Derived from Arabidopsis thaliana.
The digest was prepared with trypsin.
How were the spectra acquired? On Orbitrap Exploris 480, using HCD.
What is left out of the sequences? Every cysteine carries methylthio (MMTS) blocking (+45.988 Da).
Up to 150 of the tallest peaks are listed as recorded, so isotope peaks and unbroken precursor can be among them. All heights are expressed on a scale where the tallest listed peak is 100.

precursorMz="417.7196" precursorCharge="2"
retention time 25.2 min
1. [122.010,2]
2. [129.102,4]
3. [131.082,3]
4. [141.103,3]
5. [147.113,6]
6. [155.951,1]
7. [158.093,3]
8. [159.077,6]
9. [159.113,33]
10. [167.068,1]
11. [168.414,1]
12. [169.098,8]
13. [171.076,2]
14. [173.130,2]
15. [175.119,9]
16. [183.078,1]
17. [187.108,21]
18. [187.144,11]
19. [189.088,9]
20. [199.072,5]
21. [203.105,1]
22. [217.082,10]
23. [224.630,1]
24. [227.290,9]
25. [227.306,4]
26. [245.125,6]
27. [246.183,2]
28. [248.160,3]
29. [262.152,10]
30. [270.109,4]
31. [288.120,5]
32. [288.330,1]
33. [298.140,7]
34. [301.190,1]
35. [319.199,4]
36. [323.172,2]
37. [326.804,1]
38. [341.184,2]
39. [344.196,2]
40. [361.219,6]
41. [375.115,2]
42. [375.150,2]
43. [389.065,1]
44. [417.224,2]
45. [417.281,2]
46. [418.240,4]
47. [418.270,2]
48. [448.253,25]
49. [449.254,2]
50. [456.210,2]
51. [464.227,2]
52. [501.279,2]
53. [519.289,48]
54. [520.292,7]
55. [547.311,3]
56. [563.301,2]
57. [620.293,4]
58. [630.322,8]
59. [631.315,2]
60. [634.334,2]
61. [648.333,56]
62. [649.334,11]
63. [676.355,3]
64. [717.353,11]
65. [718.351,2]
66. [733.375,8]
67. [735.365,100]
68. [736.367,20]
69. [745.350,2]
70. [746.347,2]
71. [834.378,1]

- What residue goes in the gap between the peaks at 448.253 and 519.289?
  The match is alanine (A): gap 71.036, residue mass 71.037.

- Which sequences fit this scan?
  VSEASVSR
Confidence in the match: 99%

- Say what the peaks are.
  - 735.365: y7
- 648.333: y6
- 519.289: y5
- 159.113: a2
- 448.253: y4
- 187.108: b2
- 736.367: y7 M+1
- 649.334: y6 M+1
- 717.353: y7-H2O
- 262.152: y2
- 217.082: internal-SE
- 175.119: y1
- 189.088: internal-SE-CO
- 169.098: b2-H2O
- 630.322: y6-H2O
- 520.292: y5 M+1
- 298.140: b3-H2O
- 159.077: internal-AS
- 361.219: y3
- 245.125: y2-NH3
- 288.120: internal-SEA
- 199.072: internal-SE-H2O
- 270.109: internal-SEA-H2O
- 131.082: internal-AS-CO
- 158.093: y1-NH3
- 501.279: y5-H2O
- 718.351: y7-H2O M+1
- 449.254: y4 M+1
- 456.210: b5-H2O
- 344.196: y3-NH3
- 375.150: internal-SEAS
- 224.630: y4 2+